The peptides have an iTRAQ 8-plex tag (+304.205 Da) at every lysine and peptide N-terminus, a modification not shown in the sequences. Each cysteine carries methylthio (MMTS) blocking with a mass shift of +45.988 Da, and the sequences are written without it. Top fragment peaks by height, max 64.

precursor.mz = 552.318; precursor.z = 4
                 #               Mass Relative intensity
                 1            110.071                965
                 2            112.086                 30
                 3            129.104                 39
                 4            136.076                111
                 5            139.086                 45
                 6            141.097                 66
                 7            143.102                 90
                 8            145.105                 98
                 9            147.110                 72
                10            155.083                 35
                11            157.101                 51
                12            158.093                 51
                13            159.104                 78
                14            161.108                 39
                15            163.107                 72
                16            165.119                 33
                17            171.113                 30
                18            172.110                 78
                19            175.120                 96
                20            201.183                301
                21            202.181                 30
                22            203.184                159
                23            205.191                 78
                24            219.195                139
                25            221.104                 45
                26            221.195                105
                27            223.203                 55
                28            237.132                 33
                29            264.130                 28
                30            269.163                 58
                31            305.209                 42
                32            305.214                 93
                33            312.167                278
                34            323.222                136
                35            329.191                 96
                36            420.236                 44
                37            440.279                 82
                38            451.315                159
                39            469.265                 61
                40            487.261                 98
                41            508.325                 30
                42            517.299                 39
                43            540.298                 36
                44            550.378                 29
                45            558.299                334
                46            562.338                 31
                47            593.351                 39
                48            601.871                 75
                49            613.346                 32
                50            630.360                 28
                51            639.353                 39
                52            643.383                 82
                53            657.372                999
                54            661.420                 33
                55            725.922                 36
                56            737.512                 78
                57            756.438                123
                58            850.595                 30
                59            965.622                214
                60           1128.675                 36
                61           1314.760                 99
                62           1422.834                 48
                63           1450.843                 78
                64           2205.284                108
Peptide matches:
1) KLDYGQHVVAGTPGR, probability 99%
Mods: only the fixed ones; Molecular formula: C84[13C]14H160N28[15N]2O27; Share of listed intensity explained: 59%; Bond coverage: 11 of 14
Peak labels:
110.071,Imm-H
112.086,Imm-R-NH3
136.076,Imm-Y
155.083,internal PG
158.093,y1-NH3
171.113,internal VA
175.120,y1
237.132,internal HV
305.214,tag ion
312.167,y3-NH3
329.191,y3
487.261,y5
517.299,b8+++
540.298,y6-H2O
558.299,y6
593.351,b5++
639.353,y7-H2O
657.372,y7
725.922,b7++
737.512,b1
756.438,y8
850.595,b2
965.622,b3
1128.675,b4
1422.834,a7
1450.843,b7

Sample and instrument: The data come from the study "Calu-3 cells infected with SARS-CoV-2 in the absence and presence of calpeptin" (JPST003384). The sample comes from Homo sapiens. The study examines how the proteome of the human lung adenocarcinoma cell line Calu-3 changes on SARS-CoV-2 infection. Infection was done with and without calpeptin, a cysteine protease inhibitor that acts on the viral protease Mpro and on host cathepsin L and calpain. Each sample was fractionated, apparently by cation exchange, and the fractions were analysed by LC-MS/MS. Cell lysate proteins digested and fractionated (apparently cation exchange, CEX fractions); 85 min LC gradient on a TripleTOF 5600. Recorded for this sample: strain: Calu-3; material: cells. Enzyme: trypsin. The mass spectrometer used for acquisition was TripleTOF 5600.